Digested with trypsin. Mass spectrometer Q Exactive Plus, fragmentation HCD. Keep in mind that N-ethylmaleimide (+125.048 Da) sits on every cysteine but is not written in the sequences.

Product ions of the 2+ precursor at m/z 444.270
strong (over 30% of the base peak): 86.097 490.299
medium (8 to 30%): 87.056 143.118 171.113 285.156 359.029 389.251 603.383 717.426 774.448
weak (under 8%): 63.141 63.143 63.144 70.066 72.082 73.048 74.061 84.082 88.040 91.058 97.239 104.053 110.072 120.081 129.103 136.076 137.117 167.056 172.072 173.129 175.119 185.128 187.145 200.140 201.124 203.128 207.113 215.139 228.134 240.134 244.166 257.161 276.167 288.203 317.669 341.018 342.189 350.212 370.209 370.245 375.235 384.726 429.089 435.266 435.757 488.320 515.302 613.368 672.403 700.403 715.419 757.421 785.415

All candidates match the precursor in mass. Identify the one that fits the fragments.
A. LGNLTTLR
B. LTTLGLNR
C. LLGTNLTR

Answer: A
Series b and y, matched ions: 9 for A, 3 for B and 4 for C.

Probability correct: 0.99
Annotation:
mz,ion
86.097,imm. L/I
490.299,y4+
774.448,y7+
285.156,b3+
171.113,b2+
603.383,y5+
717.426,y6+
87.056,imm. N
389.251,y3+
143.118,a2+
200.140,internal NL-CO
757.421,y7-NH3+
175.119,y1+
228.134,internal NL
435.757,parent-NH3++
435.266,parent-H2O++
74.061,imm. T
350.212,y6-H2O++
172.072,internal GN
288.203,y2+
187.145,internal LT-CO
215.139,internal LT
700.403,y6-NH3+
257.161,a3+